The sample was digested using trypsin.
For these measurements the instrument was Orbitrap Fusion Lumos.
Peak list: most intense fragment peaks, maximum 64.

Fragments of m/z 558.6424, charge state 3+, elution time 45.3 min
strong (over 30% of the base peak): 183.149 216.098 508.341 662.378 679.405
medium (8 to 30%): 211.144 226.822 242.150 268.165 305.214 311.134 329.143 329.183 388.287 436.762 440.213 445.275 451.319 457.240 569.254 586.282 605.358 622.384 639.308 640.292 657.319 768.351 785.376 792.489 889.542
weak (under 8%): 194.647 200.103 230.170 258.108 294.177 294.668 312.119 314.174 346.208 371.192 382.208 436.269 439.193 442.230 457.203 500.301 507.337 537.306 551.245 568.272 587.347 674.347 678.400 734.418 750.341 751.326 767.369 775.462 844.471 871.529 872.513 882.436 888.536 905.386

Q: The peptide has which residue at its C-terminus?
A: Lysine (K).

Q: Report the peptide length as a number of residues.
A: The peptide has 13 residues.

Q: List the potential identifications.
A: TNLQEAQPLGNGK[TMTpro] - 99%

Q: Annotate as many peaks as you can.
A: y1 = 451.32, y2 = 508.34, y3 = 622.38, y4 = 679.41, y5 = 792.49, y6 = 889.54, y6++ = 445.28, b2 = 216.10, b3 = 329.18, b4 = 457.24, b5 = 586.28, b6 = 657.32, b7 = 785.38, b8 = 882.44, y3-NH3 = 605.36, y4-NH3 = 662.38, y5-NH3 = 775.46, y6-NH3 = 872.51, y6-NH3++ = 436.76, b4-NH3 = 440.21, b5-H2O = 568.27, b5-NH3 = 569.25, b6-H2O = 639.31, b6-NH3 = 640.29, b7-H2O = 767.37, b7-NH3 = 768.35, int(PL-CO) = 183.15, int(AQ) = 200.10, int(PL) = 211.14, int(LQ) = 242.15, int(QE) = 258.11, int(PLG) = 268.17, int(QEA-H2O) = 311.13, int(QEA) = 329.14, int(LQE) = 371.19, int(PLGN) = 382.21, int(LQEA) = 442.23, int(QEAQ) = 457.20, whole tag = 305.21

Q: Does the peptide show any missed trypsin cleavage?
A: None.

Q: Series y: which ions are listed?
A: y1, y2, y3, y4, y5 and y6.

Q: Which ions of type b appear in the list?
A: b2, b3, b4, b5, b6, b7 and b8.

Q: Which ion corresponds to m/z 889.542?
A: Peak m/z 889.542 -> y6: the last 6 residues (PLGNGK), charge 1+.